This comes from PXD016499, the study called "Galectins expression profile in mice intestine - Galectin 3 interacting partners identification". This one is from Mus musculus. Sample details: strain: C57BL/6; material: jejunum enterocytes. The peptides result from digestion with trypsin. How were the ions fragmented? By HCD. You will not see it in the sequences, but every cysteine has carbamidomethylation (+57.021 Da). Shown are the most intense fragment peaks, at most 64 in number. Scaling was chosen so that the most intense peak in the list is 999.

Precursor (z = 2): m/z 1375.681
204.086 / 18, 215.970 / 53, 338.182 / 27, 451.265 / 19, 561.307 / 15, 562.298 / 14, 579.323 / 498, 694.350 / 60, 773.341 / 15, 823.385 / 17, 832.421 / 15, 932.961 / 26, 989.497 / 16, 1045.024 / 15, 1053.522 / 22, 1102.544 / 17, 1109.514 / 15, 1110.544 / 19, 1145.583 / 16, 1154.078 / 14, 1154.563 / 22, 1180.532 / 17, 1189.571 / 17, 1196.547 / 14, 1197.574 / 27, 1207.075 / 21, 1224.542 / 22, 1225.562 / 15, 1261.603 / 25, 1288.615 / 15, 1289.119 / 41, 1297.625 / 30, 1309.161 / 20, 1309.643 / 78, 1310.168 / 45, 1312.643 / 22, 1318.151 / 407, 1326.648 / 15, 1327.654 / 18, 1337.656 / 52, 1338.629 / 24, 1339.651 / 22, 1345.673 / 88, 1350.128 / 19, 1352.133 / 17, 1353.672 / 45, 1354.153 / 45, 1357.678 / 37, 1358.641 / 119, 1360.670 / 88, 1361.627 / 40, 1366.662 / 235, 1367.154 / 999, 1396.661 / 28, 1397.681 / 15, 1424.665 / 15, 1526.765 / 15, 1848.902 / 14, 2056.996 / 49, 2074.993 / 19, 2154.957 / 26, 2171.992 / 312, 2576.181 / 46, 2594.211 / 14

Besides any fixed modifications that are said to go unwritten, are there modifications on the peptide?
No reportable modification.

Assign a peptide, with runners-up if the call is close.
  DLQSSNQLSNHISSLFREDQIYR	99%

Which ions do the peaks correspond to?
y2 = 338.182; y3 = 451.265; y4 = 579.323; y5 = 694.350; y6 = 823.385; y10 = 1326.648; y12 = 1526.765; y13(2+) = 832.421; y15(2+) = 932.961; y16(2+) = 989.497; y17(2+) = 1053.522; y18(2+) = 1110.544; y19(2+) = 1154.078; y20(2+) = 1197.574; y21(2+) = 1261.603; y22(2+) = 1318.151; b7 = 773.341; b11 = 1224.542; b12 = 1337.656; b13 = 1424.665; b18 = 2056.996; b19 = 2171.992; b21(2+) = 1207.075; b22 = 2576.181; b22(2+) = 1288.615; y4-18 = 561.307; y4-17 = 562.298; y8-17 = 1109.514; y10-17 = 1309.643; y11-17 = 1396.661; y17-17(2+) = 1045.024; y19-17(2+) = 1145.583; y22-18(2+) = 1309.161; b19-17 = 2154.957; a11 = 1196.547; p-18(2+) = 1366.662; p-17(2+) = 1367.154; b22(2+) isotope = 1289.119; y10 isotope = 1327.654

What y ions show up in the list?
y2, y3, y4, y5, y6, y10, y12, y13, y15, y16, y17, y18, y19, y20, y21 and y22.

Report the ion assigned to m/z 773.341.
The m/z 773.341 peak is b7, meaning the first 7 residues (DLQSSNQ), charge 1+.

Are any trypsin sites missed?
1 missed: after R17.